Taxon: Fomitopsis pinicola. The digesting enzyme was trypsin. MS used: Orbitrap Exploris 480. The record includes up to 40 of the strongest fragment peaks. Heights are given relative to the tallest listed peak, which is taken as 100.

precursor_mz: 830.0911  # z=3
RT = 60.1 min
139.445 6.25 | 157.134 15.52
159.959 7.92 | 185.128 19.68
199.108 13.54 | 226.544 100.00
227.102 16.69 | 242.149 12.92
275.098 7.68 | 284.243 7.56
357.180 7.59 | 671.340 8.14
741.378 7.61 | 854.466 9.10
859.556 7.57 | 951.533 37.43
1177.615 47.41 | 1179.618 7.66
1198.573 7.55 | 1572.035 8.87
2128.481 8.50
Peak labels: y6 741.38, y8 951.53, y10 1177.62, b2 185.13, b3 242.15, b9 854.47, a2 157.13, EP-28 internal 199.11, EP internal 227.10
Potential peptides:
* ALGVDAVEVQEAEPEPITNEHIK (90%)
Mods: none
Formula: C108H174N28O39
Calculated mass: 2487.2493 Da
Precursor error: +0.9 ppm
Matched intensity: 49%
Backbone bonds with an ion: 6 of 22
Observed mass: 2487.251 Da
Residues the ladder does not order: A1-L2, V4-V9, Q10-E13, P14-E15, P16-I17, T18-K23